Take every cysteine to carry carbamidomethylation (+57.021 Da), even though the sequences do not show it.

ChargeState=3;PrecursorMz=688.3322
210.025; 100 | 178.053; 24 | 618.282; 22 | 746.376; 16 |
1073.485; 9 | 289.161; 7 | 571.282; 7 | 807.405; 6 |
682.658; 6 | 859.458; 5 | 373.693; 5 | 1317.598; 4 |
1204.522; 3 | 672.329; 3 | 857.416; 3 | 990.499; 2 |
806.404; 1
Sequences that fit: {"RDEAVTGQSEMLKAEENR": 0.90}
Chemical formula: C82H139N27O33S; Monoisotopic mass: 2061.9749 Da; Error: -0.1 ppm; Explained intensity: 41%; Backbone bonds with an ion: 8 of 17; Source protein: Small ribosomal subunit protein bS6 (rpsF, Q88DE8); Position in protein: 92-109; Species: Pseudomonas putida
Annotation:
y2	289.16
y6^2	373.69
b5	571.28
y5	618.28
b6	672.33
prec-NH3^3	682.66
y6	746.38
b8	857.42
y7	859.46
y8	990.50
b10	1073.49
b11	1204.52
b12	1317.60

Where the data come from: organism=Pseudomonas putida KT2440. Sample details: strain: PaW85 (KT2440 isogenic); material: whole cells; genotype: wild type; medium: M9 glucose + casamino acids; time: mid-log phase. The protease used was trypsin. Acquired on LTQ Orbitrap XL.